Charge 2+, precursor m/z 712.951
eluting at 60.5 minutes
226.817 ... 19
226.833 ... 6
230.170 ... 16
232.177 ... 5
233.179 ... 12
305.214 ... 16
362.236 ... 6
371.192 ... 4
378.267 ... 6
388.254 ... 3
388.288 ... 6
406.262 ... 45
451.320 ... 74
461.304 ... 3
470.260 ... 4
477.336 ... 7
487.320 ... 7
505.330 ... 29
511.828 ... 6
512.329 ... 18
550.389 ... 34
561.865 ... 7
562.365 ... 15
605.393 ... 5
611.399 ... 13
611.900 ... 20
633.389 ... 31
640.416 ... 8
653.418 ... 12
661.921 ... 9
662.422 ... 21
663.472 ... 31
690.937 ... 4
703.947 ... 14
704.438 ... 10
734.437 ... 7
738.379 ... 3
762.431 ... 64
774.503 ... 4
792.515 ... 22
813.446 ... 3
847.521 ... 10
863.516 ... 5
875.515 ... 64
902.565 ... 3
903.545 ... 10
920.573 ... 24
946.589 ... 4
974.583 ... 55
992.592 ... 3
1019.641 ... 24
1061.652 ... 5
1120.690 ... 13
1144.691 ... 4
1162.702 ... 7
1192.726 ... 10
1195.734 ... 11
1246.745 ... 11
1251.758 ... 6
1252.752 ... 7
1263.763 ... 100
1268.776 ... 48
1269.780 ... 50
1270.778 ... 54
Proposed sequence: (tmtpro)-TVQELVK(tmtpro) 99%
Modified residues: a TMTpro tag on the N-terminus and a TMTpro tag on K7 | Calculated monoisotopic mass: 1423.8896 Da | Share of listed intensity explained: 53% | Backbone bonds with an ion: 6 of 6 | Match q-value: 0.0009 | Protein: Putative lactoylglutathione lyase (Bd2520, Q6MK89) | Observed mass: 1423.887 Da | Residues the ladder does not order: none
Labelled peaks: 451.320 y_1, 550.389 y_2, 663.472 y_3, 792.515 y_4, 920.573 y_5, 1019.641 y_6, 406.262 b_1, 505.330 b_2, 633.389 b_3, 762.431 b_4, 875.515 b_5, 974.583 b_6, 774.503 y_4-H2O, 902.565 y_5-H2O, 903.545 y_5-NH3, 487.320 b_2-H2O, 378.267 a_1, 477.336 a_2, 605.393 a_3, 734.437 a_4, 847.521 a_5, 946.589 a_6, 703.947 precursor-H2O^2+, 704.438 precursor-NH3^2+, 371.192 int QEL, 470.260 int VQEL, 305.214 tag ion

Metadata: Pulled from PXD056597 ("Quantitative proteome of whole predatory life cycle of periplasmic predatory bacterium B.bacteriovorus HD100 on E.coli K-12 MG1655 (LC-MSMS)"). Sampled organism(s): Bdellovibrio bacteriovorus HD100. Proteolytic enzyme: trypsin. Tandem mass spectra were obtained on Orbitrap Fusion Lumos.